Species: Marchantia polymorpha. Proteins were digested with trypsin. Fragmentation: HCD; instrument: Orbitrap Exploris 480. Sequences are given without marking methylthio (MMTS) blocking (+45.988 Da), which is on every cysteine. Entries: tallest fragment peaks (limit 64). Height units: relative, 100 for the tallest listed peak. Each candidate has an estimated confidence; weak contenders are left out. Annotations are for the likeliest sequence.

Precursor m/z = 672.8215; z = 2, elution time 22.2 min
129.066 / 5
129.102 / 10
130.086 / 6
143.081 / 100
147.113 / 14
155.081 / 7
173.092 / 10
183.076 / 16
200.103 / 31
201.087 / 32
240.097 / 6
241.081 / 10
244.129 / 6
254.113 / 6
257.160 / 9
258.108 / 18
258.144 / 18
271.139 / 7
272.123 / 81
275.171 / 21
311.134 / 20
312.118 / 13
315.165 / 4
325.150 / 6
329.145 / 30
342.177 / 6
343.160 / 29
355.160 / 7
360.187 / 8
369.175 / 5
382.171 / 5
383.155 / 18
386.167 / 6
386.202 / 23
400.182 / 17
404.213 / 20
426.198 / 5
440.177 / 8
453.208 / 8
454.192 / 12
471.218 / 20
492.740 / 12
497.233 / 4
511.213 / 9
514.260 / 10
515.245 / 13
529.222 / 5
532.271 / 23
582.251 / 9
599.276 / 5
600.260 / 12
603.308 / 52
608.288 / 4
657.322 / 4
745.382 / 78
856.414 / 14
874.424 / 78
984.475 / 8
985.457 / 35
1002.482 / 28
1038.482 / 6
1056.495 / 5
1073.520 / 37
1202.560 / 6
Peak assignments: y1-H2O = 129.102, y1-NH3 = 130.086, b2 = 143.081, y1 = 147.113, internal AE-CO = 173.092, internal AE-H2O = 183.076, internal AQ = 200.103, internal AE = 201.087, internal QE-H2O = 240.097, a3 = 244.129, b3-H2O = 254.113, y2-H2O = 257.160, internal QE = 258.108, y2-NH3 = 258.144, internal AAQ = 271.139, b3 = 272.123, y2 = 275.171, internal EAQ-H2O = 311.134, a4 = 315.165, b4-H2O = 325.150, internal EAQ = 329.145, internal AAAQ = 342.177, b4 = 343.160, internal QEQ = 386.167, y3-H2O = 386.202, internal AEAQ = 400.182, y3 = 404.213, b5-H2O = 453.208, b5-NH3 = 454.192, b5 = 471.218, y9-H2O++ = 492.740, y4-H2O = 514.260, y4-NH3 = 515.245, y4 = 532.271, b6-H2O = 582.251, b6 = 600.260, y5 = 603.308, y6-NH3 = 657.322, y7 = 745.382, y8-H2O = 856.414, y8 = 874.424, y9-H2O = 984.475, y9-NH3 = 985.457, y9 = 1002.482, y10-NH3 = 1056.495, y10 = 1073.520, y11 = 1202.560
Candidate: AAEAQEAAAQEQK, 99%
Modified residues: none | Elemental formula: C54H89N17O23 | Calculated monoisotopic mass: 1343.6317 Da | Intensity explained: 89% | Bond coverage: 10 of 12 | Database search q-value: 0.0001 | Protein match: Uncharacterized protein (AXG93_773s1690, A0A176WA71) | Residues: 252-264 | Organism: Marchantia polymorpha | Neutral mass: 1343.628 Da